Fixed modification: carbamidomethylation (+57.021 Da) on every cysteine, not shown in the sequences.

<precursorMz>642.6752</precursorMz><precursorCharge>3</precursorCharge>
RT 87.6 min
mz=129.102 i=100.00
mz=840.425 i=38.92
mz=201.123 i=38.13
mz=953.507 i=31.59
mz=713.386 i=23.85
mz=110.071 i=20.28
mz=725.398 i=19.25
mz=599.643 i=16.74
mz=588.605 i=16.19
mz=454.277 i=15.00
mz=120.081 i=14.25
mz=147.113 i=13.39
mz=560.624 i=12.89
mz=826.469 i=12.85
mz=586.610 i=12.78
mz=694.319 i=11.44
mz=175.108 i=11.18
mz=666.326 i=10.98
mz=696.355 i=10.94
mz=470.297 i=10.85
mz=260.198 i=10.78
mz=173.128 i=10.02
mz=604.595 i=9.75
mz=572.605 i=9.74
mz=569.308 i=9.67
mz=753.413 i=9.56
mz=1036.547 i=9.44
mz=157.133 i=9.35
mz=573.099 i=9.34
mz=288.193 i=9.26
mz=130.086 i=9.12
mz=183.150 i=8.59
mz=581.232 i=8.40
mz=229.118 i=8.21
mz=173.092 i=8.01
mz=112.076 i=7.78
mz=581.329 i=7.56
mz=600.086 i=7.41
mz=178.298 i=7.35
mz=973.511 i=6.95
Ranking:
- DIKLENLM[Oxidation]LDK[Formyl]DGHIK | low
- DLKLENLM[Oxidation]LDK[Formyl]DGHIK | low
Neutral mass: 1925.004 Da
Ions assigned, assuming the first:
ion	m/z
y1	147.11
y2	260.20
y4	454.28
y5	569.31
y6	725.40
y7	840.43
y8	953.51
b2	229.12
b4	470.30
b6	713.39
b7	826.47
b8	973.51
y1-H2O	129.10
y1-NH3	130.09
y9-CH4SO	1036.55
b5-H2O	581.33
b6-NH3	696.36
a2	201.12
imm(H)	110.07

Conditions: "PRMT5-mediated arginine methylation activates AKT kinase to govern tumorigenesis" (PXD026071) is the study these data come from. The origin of the sample is Homo sapiens. Conditions of this sample: strain: HEK293T; material: cells; genotype: HA-AKT1 overexpression; time: 48 h post transfection; extract: HA immunoprecipitation, AKT1 gel band. Proteins were cut into peptides with trypsin. MS instrument: Orbitrap Fusion Lumos | fragmentation: HCD.